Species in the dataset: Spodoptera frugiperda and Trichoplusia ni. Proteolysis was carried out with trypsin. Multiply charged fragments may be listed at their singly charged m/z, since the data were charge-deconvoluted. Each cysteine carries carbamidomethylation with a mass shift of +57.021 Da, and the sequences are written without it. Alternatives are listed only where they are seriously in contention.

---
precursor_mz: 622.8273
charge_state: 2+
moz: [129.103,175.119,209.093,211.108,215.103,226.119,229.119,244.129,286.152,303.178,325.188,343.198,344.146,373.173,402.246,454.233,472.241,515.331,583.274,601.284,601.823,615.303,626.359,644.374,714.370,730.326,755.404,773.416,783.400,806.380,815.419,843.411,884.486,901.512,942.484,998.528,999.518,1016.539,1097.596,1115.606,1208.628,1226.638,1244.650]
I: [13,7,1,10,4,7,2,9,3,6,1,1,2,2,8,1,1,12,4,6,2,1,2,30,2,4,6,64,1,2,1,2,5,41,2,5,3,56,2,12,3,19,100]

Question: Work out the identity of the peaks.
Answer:
mz,ion
175.119,y1
211.108,b2-H2O
215.103,internal VD
229.119,b2
244.129,internal DK
286.152,y2-NH3
303.178,y2
343.198,internal VDK
344.146,b3
373.173,internal DKE
402.246,y3
454.233,b4-H2O
472.241,b4
515.331,y4
583.274,b5-H2O
601.284,b5
626.359,y5-H2O
644.374,y5
730.326,b6
755.404,y6-H2O
773.416,y6
815.419,a7
843.411,b7
884.486,y7-NH3
901.512,y7
942.484,b8
998.528,y8-H2O
999.518,y8-NH3
1016.539,y8
1097.596,y9-H2O
1115.606,y9
1244.650,p

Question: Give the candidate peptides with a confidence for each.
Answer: (ac)-SVDKEELVQR
Confidence in the match: firm, 99%

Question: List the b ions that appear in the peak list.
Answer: b2, b3, b4, b5, b6, b7 and b8.